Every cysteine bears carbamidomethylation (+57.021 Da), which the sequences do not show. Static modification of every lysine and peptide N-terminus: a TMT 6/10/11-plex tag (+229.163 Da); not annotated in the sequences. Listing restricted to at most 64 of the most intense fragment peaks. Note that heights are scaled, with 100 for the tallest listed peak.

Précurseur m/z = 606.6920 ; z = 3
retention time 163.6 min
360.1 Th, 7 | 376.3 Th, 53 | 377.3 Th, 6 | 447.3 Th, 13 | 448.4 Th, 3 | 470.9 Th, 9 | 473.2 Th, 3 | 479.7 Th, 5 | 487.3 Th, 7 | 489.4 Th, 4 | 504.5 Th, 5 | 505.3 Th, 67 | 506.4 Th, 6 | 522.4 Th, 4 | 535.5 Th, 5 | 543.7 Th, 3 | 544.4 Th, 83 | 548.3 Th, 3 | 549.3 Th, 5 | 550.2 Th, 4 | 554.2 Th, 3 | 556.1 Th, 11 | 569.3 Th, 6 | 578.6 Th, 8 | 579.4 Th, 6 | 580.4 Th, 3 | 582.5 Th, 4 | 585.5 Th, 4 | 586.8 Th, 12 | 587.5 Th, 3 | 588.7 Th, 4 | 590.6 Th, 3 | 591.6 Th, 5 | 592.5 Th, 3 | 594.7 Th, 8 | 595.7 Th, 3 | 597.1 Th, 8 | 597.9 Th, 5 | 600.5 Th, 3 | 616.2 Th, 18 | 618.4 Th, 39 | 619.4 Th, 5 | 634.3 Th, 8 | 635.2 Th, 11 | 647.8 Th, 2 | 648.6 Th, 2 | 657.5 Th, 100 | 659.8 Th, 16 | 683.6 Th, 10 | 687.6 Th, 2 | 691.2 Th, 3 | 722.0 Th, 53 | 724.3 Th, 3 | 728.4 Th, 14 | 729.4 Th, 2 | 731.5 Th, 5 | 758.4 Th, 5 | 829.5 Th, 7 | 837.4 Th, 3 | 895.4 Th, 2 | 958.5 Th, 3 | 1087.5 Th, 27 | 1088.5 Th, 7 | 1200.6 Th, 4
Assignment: DICRAIELLEK
Match confidence: 99%
Other contenders: -
Modified residues: only the fixed ones | Formula: C74[13C]8H142N18[15N]2O23S | Calculated mass: 1817.0487 Da | Mass error: +3.0 ppm | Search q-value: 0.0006 | Protein match: Protein lin-7 homolog C (LIN7C, Q9NUP9) | Stretches of unproven order: D1-I6
Fragment assignments: 376.3 -> y1+ | 505.3 -> y2+ | 618.4 -> y3+ | 731.5 -> y4+ | 958.5 -> b6+ | 479.7 -> b6++ | 1087.5 -> b7+ | 544.4 -> b7++ | 1200.6 -> b8+ | 657.5 -> b9++ | 722.0 -> b10++ | 728.4 -> y10-H2O++ | 470.9 -> b6-H2O++ | 377.3 -> y1+ isotope | 506.4 -> y2+ isotope | 619.4 -> y3+ isotope | 1088.5 -> b7+ isotope

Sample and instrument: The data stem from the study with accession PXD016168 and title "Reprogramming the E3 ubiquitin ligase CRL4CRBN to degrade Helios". The origin of the sample is Homo sapiens. Conditions of this sample: run type: fraction series; strain: Jurkat; material: cells; health: T-cell acute lymphoblastic leukemia cell line; time: 4 hours; tmt channels: vehicle (DMSO) x3, ALV1 1 µM, ALV2 1 µM; fraction: 4. Peptides were produced with trypsin as the protease. MS/MS on Orbitrap Fusion Lumos, fragmentation by CID. Low-resolution MS/MS; allow 0.5 m/z on fragment masses.